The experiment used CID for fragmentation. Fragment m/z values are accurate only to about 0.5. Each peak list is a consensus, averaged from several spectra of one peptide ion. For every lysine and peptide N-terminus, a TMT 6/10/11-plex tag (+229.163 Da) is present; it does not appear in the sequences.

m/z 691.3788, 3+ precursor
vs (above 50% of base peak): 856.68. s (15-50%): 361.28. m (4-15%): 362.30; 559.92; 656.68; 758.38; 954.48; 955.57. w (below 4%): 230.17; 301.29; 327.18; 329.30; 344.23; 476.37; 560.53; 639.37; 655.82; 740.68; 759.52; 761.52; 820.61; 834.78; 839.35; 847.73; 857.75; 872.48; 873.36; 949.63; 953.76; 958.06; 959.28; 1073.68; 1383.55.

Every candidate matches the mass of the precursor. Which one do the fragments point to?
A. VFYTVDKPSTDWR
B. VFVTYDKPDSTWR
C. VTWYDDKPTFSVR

A
A count of matched b and y ions gives 13 for A, 11 for B and 5 for C.

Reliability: secure
Matched peaks: b11++ = 856.68, y2 = 361.28, b6 = 954.48, y7++ = 559.92, b7++ = 656.68, b6 13C = 955.57, y2 13C = 362.30, y2-NH3 = 344.23, b3 = 639.37, b1 = 329.30